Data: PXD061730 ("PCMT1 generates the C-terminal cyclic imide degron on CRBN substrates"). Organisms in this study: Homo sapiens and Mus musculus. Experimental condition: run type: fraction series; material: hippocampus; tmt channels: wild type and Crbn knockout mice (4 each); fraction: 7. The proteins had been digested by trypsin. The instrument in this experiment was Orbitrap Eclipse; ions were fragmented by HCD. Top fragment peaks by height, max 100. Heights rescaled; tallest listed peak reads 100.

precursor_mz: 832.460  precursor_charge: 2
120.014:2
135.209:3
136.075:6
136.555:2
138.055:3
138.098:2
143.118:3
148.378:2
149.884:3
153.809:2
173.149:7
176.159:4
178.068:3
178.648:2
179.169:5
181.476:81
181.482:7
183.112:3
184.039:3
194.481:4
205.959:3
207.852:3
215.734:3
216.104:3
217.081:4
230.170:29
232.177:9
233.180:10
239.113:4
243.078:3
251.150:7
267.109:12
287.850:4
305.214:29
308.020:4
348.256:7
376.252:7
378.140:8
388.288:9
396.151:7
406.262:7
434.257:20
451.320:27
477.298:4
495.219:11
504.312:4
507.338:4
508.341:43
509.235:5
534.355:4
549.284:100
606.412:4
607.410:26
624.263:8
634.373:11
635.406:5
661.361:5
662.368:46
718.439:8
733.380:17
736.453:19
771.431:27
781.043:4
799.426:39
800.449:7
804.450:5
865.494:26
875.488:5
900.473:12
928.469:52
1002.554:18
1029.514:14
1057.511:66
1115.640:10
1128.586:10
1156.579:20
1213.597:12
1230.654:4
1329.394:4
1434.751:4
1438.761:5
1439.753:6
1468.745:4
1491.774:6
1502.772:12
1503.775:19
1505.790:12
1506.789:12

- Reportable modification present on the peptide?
  Yes, it carries a TMTpro tag on the N-terminus and a TMTpro tag on K9.

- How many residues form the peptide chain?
  Peptide length = 9 residues.

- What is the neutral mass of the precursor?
  Subtract 1.00728 from the m/z and multiply the result by 2: 1662.905 Da.

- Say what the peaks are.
  - y1 +K(tmtpro), 451.320
- y2 +G, 508.341
- y3 +V, 607.410
- y4 +E, 736.453
- y5 +E, 865.494
- y6 +H, 1002.554
- y7 +L, 1115.640
- y8 +D, 1230.654
- b1 +(tmtpro)-E, 434.257
- b2 +D, 549.284
- b3 +L, 662.368
- b4 +H, 799.426
- b5 +E, 928.469
- b6 +E, 1057.511
- b7 +V, 1156.579
- b8 +G, 1213.597
- y4-H2O, 718.439
- a1, 406.262
- a3, 634.373
- a4, 771.431
- a5, 900.473
- a6, 1029.514
- a7, 1128.586
- int. HE-CO, 239.113
- int. LH, 251.150
- int. HE, 267.109
- int. HEE-H2O, 378.140
- int. HEE, 396.151
- int. DLHE, 495.219
- int. LHEE, 509.235
- tag ion, 305.214

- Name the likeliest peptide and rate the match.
  (tmtpro)-EDLHEEVGK(tmtpro)
Chance of being right: 99%

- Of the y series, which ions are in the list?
  y1, y2, y3, y4, y5, y6, y7 and y8.

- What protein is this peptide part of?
  High mobility group nucleosome-binding domain-containing protein 5 (Hmgn5, Q9JL35, Mus musculus), residues 246 to 254.